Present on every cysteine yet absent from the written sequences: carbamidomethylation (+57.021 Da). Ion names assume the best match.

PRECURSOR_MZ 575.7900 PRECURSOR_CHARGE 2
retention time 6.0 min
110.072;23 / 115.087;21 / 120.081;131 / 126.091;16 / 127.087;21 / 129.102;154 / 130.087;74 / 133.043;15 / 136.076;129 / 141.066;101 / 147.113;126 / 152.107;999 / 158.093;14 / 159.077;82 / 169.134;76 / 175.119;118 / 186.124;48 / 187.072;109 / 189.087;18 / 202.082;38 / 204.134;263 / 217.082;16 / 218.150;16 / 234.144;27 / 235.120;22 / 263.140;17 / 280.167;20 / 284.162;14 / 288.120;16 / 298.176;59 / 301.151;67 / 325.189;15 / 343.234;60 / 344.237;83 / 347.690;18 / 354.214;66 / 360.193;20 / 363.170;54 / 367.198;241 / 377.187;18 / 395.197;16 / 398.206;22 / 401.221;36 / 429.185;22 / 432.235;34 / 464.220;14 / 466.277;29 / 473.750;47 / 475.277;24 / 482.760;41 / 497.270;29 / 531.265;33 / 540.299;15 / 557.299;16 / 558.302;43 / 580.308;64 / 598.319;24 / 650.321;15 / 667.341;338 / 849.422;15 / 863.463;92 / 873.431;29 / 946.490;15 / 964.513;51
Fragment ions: 129.102 y_1-H2O, 130.087 y_1-NH3, 136.076 imm Y, 147.113 y_1, 159.077 a_2, 186.124 y_2-H2O, 187.072 b_2, 204.134 y_2, 288.120 b_3, 301.151 internal-SNV, 367.198 y_3, 398.206 internal-K(cr)SN, 432.235 y_7^2, 473.750 y_8-H2O^2, 482.760 y_8^2, 497.270 internal-K(cr)SNV, 531.265 y_9-H2O^2, 580.308 y_5, 650.321 y_6-NH3, 667.341 y_6, 863.463 y_7, 964.513 y_8
Possible peptides:
1. ADTK(cr)SNVYGK (secure, 99%)
PTMs: crotonylation on K4 | Calculated mass: 1149.5666 Da | Precursor mass error: -1.0 ppm | Intensity explained: 46% | Order not shown by the fragments: A1-D2, N6-V7

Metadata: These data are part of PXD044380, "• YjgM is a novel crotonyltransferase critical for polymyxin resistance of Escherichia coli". Source organism: Escherichia coli. The sample: material: whole-cell protein; genotype: wild type; extract: crotonyl-lysine peptide enrichment. Proteolytic enzyme: trypsin. Instrument: Q Exactive (fragmentation by HCD).